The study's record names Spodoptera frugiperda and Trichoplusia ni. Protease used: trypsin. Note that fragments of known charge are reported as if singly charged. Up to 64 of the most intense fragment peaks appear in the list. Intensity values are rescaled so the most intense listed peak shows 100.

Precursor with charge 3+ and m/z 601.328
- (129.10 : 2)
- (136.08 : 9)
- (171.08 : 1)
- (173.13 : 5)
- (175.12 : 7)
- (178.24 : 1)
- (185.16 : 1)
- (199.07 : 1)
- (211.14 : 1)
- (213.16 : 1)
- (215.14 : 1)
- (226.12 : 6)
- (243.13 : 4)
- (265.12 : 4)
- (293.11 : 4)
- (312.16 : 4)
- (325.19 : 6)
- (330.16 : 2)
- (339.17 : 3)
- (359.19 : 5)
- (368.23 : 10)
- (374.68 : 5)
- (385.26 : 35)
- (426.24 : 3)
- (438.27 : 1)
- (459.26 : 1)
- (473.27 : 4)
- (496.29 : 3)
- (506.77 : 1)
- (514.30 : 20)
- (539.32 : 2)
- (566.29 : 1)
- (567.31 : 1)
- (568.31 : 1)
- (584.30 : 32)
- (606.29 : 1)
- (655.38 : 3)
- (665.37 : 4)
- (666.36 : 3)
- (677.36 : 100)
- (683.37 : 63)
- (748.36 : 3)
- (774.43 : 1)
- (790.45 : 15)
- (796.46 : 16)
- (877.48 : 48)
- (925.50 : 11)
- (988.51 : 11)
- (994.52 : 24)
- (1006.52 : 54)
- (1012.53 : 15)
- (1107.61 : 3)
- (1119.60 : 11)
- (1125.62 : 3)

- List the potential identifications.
  KETPQVIESIYEPLR, 0.99

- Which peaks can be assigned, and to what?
  677.36 -> y5, 683.37 -> b6, 1006.52 -> y8, 877.48 -> y7, 385.26 -> y3, 584.30 -> b5, 994.52 -> b9-H2O, 514.30 -> y4, 796.46 -> b7, 790.45 -> y6, 1012.53 -> b9, 1119.60 -> y9, 988.51 -> y8-H2O, 925.50 -> b8, 368.23 -> y3-NH3, 136.08 -> immonium Y, 175.12 -> y1, 226.12 -> PQ internal, 325.19 -> PQV internal, 359.19 -> b3, 665.37 -> b6-H2O, 312.16 -> IES-H2O internal, 293.11 -> YE internal, 243.13 -> IE internal, 265.12 -> YE-CO internal, 655.38 -> a6, 426.24 -> TPQV internal, 1125.62 -> b10, 496.29 -> y4-H2O, 1107.61 -> b10-H2O, 330.16 -> IES internal, 215.14 -> IE-CO internal, 211.14 -> PL internal, 185.16 -> VI-CO internal, 506.77 -> b9^2, 566.29 -> b5-H2O, 438.27 -> PQVI internal, 213.16 -> VI internal